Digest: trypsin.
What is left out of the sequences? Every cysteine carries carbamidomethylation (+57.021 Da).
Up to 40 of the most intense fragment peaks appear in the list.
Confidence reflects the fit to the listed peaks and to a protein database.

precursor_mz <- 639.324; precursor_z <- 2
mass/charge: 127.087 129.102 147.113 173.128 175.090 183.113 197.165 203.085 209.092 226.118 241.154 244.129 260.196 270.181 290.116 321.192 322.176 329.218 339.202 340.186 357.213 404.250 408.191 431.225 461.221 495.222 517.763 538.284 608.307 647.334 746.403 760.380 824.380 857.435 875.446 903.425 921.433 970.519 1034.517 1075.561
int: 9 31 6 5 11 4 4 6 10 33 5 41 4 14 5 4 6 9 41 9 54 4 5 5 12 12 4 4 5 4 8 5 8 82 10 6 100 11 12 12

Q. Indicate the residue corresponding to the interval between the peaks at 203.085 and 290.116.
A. The gap comes to 87.031. The residue that fits is serine (S), residue mass 87.032.

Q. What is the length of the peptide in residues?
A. Number of residues: 11.

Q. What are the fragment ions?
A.
mz,ion
147.113,y1
404.250,y3
647.334,y5
746.403,y6
875.446,y7
1075.561,y9
538.284,y9 2+
203.085,b2
290.116,b3
129.102,y1-H2O
857.435,y7-H2O
970.519,y8-H2O
175.090,a2

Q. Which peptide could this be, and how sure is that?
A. AMSLEVQDKEK
Conf.: 99%